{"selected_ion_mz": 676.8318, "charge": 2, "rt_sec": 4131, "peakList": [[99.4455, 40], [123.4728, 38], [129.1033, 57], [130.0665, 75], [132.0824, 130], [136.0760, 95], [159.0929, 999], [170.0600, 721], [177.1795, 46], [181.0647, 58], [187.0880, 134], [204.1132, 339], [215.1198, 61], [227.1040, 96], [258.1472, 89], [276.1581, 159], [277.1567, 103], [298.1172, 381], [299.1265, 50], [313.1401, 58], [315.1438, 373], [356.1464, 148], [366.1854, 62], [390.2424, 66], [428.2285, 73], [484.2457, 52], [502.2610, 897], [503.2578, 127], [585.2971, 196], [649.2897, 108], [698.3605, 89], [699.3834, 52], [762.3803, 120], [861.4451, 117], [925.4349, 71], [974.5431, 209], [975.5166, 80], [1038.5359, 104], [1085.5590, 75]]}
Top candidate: WQLYLM(+15.99)PEEK
How sure: almost certain
Calculated mass: 1351.6482 Da
Intensity explained: 58%
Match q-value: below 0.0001
From protein: Acetate kinase (ackA, Q04IC8)
Location: 16-25
Order taken from the database: W1-Q2, P7-E8, E9-K10
Fragment matches: y1-H2O+ at 129.1033, imm(Y) at 136.0760, imm(W) at 159.0929, y2-H2O+ at 258.1472, y2+ at 276.1581, b2-NH3+ at 298.1172, b2+ at 315.1438, int(PEE) at 356.1464, int(LYL) at 390.2424, b3+ at 428.2285, y4-H2O+ at 484.2457, y4+ at 502.2610, y5+ at 649.2897, y6+ at 762.3803, y7-CH4SO+ at 861.4451, y7+ at 925.4349, y8+ at 1038.5359

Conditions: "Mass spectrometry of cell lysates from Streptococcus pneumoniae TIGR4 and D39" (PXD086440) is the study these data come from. Organisms in this study: Streptococcus pneumoniae TIGR4 and Streptococcus pneumoniae D39. Conditions of this sample: strain: D39; genotype: wild type; material: cell lysate; extract: size-exclusion fractions 4-5, >10 kDa, SDS-PAGE band. Digestion of the proteins employed trypsin. Instrument | Q Exactive HF.